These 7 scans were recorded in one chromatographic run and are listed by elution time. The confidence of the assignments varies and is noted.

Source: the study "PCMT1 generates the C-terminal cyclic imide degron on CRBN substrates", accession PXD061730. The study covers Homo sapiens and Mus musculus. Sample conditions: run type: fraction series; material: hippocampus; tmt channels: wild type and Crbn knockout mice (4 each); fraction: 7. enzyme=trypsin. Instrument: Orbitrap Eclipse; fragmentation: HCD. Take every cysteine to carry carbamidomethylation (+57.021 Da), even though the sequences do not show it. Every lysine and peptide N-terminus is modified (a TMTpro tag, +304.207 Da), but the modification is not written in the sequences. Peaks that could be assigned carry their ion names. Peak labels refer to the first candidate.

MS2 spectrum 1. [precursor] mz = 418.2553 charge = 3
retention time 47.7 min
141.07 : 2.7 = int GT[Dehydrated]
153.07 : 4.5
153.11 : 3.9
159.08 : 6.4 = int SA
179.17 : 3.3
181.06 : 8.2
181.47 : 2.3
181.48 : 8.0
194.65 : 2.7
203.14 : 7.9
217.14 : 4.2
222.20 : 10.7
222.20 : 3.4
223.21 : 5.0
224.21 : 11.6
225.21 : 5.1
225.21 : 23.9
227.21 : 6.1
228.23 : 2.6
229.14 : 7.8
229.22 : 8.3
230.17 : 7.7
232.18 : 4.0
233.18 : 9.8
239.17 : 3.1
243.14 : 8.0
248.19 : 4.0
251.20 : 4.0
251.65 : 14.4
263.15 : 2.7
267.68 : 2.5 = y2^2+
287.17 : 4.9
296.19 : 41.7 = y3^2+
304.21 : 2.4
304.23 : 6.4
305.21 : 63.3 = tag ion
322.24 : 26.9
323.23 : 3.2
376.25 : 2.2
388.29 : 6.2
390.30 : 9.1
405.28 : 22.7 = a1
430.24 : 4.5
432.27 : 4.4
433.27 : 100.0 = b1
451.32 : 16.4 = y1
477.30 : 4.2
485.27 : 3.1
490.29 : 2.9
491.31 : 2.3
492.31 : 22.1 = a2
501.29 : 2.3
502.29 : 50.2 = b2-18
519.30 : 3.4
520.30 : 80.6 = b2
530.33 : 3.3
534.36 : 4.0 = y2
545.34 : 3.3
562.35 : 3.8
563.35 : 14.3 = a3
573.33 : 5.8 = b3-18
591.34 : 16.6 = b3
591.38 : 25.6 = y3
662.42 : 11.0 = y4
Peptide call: QSAAGT[Dehydrated]K, probability 0.90

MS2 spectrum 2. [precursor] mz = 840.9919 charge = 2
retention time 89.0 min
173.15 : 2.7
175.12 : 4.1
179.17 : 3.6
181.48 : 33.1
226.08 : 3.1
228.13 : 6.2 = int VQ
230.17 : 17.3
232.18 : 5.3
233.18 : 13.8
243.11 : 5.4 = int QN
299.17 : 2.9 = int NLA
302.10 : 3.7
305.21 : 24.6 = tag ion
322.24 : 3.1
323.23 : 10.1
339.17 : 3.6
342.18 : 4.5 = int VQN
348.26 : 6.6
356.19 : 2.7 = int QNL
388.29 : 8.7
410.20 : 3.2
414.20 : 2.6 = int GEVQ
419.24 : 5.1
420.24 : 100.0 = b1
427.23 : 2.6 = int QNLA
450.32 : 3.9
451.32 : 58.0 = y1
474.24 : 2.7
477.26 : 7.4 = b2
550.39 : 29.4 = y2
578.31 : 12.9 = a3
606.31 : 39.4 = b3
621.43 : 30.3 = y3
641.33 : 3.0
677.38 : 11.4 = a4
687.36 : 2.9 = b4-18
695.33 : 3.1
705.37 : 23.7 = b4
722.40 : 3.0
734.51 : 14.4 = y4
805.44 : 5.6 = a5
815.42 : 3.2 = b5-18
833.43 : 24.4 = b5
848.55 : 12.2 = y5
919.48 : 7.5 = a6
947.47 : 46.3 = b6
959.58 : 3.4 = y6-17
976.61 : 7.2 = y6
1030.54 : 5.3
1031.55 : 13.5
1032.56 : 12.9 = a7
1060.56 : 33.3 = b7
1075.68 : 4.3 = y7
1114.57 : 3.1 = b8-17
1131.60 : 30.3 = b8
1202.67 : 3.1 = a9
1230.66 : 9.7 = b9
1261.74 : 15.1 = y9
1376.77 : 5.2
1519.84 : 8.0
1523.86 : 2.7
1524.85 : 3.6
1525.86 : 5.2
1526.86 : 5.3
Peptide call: N[Deamidated]GEVQNLAVK, probability 0.99

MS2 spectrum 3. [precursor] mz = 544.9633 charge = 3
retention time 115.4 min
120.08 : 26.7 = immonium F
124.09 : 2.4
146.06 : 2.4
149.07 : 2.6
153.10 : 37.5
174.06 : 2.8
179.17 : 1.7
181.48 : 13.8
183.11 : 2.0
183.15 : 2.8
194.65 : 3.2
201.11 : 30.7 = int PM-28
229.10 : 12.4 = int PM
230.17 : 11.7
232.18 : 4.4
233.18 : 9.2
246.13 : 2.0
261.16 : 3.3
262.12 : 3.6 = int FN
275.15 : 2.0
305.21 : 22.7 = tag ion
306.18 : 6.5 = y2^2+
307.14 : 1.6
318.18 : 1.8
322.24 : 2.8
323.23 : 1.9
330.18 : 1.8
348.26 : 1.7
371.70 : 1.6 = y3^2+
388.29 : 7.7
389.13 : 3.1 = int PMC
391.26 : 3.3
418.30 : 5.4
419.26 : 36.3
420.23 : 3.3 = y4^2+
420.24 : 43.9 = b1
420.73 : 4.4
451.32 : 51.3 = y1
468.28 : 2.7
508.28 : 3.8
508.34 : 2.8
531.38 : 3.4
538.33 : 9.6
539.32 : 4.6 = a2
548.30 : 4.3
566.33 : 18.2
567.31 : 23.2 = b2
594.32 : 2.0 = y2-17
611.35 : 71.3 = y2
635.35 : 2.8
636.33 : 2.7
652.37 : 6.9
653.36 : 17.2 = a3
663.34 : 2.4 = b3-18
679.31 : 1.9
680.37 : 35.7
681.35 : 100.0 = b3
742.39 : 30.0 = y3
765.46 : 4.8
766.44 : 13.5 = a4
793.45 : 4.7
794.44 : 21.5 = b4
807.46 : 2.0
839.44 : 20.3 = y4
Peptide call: N[Deamidated]FNLPMCK, probability 0.60 / NFN[Deamidated]LPMCK, probability 0.40
The fragments leave the site open.

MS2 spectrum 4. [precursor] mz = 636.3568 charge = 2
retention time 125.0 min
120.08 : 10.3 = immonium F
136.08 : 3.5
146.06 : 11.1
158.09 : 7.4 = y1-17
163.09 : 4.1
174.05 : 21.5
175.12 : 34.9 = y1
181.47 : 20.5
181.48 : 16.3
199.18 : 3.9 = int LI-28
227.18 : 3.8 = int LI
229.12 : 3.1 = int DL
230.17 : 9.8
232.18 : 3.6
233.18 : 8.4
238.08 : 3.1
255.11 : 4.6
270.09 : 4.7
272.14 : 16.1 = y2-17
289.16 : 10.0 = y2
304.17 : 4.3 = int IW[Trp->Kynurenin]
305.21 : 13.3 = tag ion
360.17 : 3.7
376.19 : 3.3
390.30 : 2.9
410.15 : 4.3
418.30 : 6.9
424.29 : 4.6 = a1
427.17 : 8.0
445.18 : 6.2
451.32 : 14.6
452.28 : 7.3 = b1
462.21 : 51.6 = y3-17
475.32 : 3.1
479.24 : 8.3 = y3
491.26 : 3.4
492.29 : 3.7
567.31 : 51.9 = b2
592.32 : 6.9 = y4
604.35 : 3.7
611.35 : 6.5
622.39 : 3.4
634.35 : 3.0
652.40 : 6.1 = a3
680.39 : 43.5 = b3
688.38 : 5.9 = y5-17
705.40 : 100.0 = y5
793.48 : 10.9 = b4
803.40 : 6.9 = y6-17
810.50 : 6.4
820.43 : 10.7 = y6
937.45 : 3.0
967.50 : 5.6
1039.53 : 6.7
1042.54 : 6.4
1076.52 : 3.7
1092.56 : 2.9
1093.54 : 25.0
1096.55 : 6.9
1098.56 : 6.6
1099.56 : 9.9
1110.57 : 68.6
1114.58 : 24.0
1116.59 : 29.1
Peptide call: FDLIW[Trp->Kynurenin]NR, probability 0.90

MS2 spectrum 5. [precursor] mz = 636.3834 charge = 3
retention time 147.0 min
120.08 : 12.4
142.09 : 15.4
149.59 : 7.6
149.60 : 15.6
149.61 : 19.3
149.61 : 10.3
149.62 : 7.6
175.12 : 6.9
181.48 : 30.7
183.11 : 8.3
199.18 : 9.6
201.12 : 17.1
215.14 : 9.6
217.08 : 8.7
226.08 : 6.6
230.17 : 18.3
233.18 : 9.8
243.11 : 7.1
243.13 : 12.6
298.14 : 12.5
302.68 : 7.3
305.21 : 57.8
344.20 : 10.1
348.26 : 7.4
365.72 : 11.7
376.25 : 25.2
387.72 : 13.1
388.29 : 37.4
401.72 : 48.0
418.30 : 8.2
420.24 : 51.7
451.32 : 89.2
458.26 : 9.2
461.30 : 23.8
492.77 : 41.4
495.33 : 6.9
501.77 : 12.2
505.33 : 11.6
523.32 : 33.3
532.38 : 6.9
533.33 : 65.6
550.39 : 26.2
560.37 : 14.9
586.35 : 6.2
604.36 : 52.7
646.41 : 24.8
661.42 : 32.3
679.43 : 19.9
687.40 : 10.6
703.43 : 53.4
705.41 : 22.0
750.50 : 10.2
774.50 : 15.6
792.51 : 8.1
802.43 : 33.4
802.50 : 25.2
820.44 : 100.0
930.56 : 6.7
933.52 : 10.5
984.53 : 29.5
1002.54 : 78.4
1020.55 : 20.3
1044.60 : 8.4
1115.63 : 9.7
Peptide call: unidentified

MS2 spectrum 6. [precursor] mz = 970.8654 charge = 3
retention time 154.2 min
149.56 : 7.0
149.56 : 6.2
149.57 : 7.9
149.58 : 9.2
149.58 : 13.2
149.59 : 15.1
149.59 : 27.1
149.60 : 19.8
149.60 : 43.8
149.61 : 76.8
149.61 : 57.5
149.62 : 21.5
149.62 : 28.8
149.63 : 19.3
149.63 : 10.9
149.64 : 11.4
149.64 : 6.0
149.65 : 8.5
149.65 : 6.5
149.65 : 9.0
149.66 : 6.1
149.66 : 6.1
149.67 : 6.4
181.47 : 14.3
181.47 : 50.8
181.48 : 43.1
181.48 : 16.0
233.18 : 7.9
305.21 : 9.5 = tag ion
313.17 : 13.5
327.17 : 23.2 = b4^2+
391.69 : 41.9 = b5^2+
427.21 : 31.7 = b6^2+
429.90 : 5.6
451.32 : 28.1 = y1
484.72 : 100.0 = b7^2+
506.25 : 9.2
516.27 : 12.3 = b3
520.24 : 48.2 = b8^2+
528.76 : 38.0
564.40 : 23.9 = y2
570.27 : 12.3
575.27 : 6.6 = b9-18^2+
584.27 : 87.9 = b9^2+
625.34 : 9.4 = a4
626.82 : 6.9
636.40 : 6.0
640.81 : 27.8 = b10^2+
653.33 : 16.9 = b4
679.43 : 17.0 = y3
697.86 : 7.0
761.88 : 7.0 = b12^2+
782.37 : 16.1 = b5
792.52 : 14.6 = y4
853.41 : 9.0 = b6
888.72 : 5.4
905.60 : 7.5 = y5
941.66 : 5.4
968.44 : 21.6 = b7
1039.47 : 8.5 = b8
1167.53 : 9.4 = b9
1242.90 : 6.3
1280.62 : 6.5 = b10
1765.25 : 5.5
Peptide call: N[Ammonia-loss]GGHEADAQILELNQQLLDLK, probability 0.70

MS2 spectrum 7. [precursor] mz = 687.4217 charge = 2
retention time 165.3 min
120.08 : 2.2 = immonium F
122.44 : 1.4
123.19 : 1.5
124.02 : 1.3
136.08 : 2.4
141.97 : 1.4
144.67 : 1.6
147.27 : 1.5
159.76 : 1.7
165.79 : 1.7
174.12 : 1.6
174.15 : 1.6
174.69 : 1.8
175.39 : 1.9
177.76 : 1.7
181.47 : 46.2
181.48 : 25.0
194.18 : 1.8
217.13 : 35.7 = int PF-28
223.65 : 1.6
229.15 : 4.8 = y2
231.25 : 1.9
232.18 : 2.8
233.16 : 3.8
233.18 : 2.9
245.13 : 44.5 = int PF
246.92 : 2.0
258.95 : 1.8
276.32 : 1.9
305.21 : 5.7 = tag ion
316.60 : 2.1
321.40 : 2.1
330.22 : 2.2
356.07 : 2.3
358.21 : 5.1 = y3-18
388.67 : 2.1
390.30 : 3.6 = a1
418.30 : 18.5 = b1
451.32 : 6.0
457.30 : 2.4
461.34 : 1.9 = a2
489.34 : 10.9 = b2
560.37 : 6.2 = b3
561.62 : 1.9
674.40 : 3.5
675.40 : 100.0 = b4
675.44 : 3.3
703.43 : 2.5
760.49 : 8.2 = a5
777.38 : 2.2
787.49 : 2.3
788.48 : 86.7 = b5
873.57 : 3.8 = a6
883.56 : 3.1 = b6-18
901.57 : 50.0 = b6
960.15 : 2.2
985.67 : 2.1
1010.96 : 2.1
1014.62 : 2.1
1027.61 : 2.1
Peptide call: LAADLLPFIP, probability 0.99